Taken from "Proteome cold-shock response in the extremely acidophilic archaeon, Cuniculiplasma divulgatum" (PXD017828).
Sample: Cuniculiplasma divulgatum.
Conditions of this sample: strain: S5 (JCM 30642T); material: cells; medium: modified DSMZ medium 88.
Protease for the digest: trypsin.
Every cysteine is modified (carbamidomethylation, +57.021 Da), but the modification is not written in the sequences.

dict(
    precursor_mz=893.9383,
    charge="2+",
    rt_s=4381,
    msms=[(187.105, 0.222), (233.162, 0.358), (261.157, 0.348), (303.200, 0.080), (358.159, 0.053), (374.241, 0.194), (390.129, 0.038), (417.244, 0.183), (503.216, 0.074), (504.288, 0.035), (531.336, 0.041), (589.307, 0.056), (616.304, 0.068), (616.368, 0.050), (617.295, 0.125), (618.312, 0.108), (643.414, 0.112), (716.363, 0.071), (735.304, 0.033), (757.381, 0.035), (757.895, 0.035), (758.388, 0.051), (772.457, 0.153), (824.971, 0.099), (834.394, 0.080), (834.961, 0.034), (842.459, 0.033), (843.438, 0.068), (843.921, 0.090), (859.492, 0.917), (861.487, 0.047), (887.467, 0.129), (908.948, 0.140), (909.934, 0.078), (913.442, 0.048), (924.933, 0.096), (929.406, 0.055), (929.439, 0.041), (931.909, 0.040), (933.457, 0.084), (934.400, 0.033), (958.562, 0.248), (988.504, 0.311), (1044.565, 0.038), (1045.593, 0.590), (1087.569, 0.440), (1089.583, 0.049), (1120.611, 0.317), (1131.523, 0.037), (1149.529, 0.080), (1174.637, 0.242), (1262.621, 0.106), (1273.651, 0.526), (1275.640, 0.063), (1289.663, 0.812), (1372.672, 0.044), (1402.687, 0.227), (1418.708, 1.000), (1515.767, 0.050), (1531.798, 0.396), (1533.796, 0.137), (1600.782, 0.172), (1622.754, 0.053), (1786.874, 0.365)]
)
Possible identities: no peptide assigned
Observed mass: 1785.862 Da